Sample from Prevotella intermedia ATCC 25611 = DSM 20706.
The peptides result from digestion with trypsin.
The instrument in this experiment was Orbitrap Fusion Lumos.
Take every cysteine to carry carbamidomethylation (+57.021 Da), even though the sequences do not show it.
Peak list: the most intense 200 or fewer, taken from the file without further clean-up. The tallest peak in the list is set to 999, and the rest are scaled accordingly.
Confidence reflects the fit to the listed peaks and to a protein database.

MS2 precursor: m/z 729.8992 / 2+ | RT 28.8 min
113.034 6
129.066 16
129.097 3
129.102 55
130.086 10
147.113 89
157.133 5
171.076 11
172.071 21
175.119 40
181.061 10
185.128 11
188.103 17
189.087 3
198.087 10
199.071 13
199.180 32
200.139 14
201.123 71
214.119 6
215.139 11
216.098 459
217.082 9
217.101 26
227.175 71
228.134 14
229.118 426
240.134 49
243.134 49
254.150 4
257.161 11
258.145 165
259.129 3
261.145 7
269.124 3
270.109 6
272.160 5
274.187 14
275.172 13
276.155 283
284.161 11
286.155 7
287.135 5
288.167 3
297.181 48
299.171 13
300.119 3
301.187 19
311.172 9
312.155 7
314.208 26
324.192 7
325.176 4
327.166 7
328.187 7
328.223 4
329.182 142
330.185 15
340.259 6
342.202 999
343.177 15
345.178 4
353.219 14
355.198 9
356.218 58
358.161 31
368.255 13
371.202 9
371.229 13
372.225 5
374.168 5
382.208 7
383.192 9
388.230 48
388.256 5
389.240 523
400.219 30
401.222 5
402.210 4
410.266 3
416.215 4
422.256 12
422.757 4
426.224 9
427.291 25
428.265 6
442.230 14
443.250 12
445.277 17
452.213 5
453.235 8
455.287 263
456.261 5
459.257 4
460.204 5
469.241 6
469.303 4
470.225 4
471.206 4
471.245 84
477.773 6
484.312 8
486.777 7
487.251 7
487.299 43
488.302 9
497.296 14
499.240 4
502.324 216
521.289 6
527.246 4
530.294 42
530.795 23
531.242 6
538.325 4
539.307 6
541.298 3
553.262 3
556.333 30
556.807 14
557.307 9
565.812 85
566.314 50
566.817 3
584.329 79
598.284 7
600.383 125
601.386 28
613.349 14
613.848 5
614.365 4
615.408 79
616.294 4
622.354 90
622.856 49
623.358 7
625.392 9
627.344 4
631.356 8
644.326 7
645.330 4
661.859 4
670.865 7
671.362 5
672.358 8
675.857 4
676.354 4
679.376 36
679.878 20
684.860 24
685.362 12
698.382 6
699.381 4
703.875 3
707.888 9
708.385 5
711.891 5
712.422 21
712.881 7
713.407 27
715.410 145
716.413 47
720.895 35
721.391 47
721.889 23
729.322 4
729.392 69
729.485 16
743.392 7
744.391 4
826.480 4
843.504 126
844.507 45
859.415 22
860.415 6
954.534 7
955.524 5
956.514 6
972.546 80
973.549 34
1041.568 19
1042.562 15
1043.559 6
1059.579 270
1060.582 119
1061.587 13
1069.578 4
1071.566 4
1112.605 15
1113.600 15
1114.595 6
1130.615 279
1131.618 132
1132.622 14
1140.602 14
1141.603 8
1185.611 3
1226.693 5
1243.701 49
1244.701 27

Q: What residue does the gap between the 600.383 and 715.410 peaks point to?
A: The gap equals 115.027 and corresponds to aspartate (D), which has a residue mass of 115.027.

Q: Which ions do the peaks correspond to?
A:
y1 +R: 175.12
y2 +V: 274.19
y3 +N: 388.23
y4 +V: 487.30
y5 +L: 600.38
y6 +D: 715.41
y7 +K: 843.50
y7^2: 422.26
y8 +Q[Deamidated]: 972.55
y8^2: 486.78
y9 +S: 1059.58
y9^2: 530.29
y10 +A: 1130.62
y10^2: 565.81
y11 +I: 1243.70
y11^2: 622.35
y12^2 +N: 679.38
b2 +TN: 216.10
b3 +I: 329.18
b4 +A: 400.22
b5 +S: 487.25
b6 +Q[Deamidated]: 616.29
b8 +KD: 859.42
b10 +LV: 1071.57
b11 +N: 1185.61
y2-NH3: 257.16
y3-NH3: 371.20
y6-NH3: 698.38
y7-NH3: 826.48
y8-H2O: 954.53
y8-NH3: 955.52
y8-H2O^2: 477.77
y9-H2O: 1041.57
y9-H2O^2: 521.29
y10-H2O: 1112.61
y10-NH3: 1113.60
y10-H2O^2: 556.81
y11-H2O^2: 613.35
y12-NH3^2: 670.87
b2-H2O: 198.09
b2-NH3: 199.07
b3-H2O: 311.17
b3-NH3: 312.16
b4-H2O: 382.21
b4-NH3: 383.19
b5-H2O: 469.24
b5-NH3: 470.23
b6-H2O: 598.28
a2: 188.10
a3: 301.19
a4: 372.23
a5: 459.26
prec-H2O^2: 720.90
prec-NH3^2: 721.39
int(IAS-H2O): 254.15
int(IAS): 272.16
int(NIA): 299.17
int(SQ[Deamidated]K-H2O): 327.17
int(DLV): 328.19
int(SQ[Deamidated]K): 345.18
int(ASQ[Deamidated]K): 416.22
int(DLVN): 442.23
int(SQ[Deamidated]KD): 460.20
b2 iso1: 217.10
b3 iso1: 330.19
b4 iso1: 401.22
y7^2 iso1: 422.76
y4 iso1: 488.30
y9^2 iso1: 530.80
y10-H2O^2 iso1: 557.31
y10^2 iso1: 566.31
y10^2 iso2: 566.82
y5 iso1: 601.39
y11-H2O^2 iso1: 613.85
y11^2 iso1: 622.86
y11^2 iso2: 623.36
y12-NH3^2 iso1: 671.36
y12^2 iso1: 679.88
y6-NH3 iso1: 699.38
y6 iso1: 716.41
prec-NH3^2 iso1: 721.89
y7 iso1: 844.51
b8 iso1: 860.42
y8 iso1: 973.55
y9-H2O iso1: 1042.56
y9-H2O iso2: 1043.56
y9 iso1: 1060.58
y9 iso2: 1061.59
y10-NH3 iso1: 1114.60
y10 iso1: 1131.62
y10 iso2: 1132.62
y11 iso1: 1244.70

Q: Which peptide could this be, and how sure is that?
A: TNIASQ[Deamidated]KDLVNVR
Estimated confidence: almost certain, 99%

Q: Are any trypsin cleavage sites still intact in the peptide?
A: The peptide has 1, after K7.

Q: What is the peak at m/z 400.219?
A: m/z 400.219 is labelled b4, which refers to the first 4 residues (TNIA), charge 1+.

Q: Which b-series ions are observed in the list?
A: b2, b3, b4, b5, b6, b8, b10 and b11.

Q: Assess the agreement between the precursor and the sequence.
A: The computed m/z is 729.8992; the error is therefore 0.0 ppm.